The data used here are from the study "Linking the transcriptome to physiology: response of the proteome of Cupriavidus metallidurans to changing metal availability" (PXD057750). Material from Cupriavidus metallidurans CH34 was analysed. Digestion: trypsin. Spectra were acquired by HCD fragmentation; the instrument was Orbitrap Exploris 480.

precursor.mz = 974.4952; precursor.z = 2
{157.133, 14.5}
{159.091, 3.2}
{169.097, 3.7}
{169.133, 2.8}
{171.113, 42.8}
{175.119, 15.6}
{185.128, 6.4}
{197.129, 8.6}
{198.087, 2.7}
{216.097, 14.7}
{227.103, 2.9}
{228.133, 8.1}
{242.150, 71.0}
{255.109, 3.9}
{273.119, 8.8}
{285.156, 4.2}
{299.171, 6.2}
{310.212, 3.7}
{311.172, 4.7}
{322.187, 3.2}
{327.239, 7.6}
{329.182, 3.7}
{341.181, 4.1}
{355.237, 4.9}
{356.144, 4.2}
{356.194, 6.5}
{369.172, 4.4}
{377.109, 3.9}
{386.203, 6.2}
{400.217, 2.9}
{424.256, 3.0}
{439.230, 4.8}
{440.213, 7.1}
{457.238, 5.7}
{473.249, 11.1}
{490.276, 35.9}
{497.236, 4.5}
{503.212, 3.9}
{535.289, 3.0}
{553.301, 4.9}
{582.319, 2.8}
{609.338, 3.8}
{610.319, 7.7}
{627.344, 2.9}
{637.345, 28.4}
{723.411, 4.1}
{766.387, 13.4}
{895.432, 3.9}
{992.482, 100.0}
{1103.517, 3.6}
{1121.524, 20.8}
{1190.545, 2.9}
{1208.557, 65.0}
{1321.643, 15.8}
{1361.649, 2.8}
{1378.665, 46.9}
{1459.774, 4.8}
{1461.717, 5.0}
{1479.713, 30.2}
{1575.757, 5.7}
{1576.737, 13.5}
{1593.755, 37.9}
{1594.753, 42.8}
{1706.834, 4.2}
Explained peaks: y(8) = 992.482 | b(3) = 242.150 | y(10) = 1208.557 | y(12) = 1378.665 | b(2) = 171.113 | y(14) M+1 = 1594.753 | y(14) = 1593.755 | y(4) = 490.276 | y(13) = 1479.713 | y(5) = 637.345 | y(9) = 1121.524 | y(11) = 1321.643 | y(1) = 175.119 | NT internal = 216.097 | LA-CO internal = 157.133 | y(14)-NH3 = 1576.737 | y(6) = 766.387 | y(4)-NH3 = 473.249 | NTG internal = 273.119 | IN internal = 228.133 | b(7)-NH3 = 610.319 | a(4) = 327.239 | LA internal = 185.128 | AIN internal = 299.171 | INTG internal = 386.203 | b(4) = 355.237 | b(6)-NH3 = 553.301 | INT-H2O internal = 311.172 | y(15) = 1706.834 | EPE internal = 356.144 | y(7) = 895.432 | NTG-H2O internal = 255.109 | PEEF internal = 503.212 | b(7)-H2O = 609.338 | INT internal = 329.182 | PA internal = 169.097 | y(9)-H2O = 1103.517 | y(2) = 322.187 | y(10)-H2O = 1190.545 | AINT internal = 400.217 | EP internal = 227.103 | b(7) = 627.344 | NT-H2O internal = 198.087
Call: GLAINTGLSEPEEFPAFR
Match probability: 0.99
Formula: C88H134N22O28; Theoretical neutral mass: 1946.9738 Da; Precursor mass error: +1.1 ppm; Intensity explained: 89%; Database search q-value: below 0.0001; Species: Cupriavidus metallidurans; Order not shown by the fragments: G1-L2, P15-A16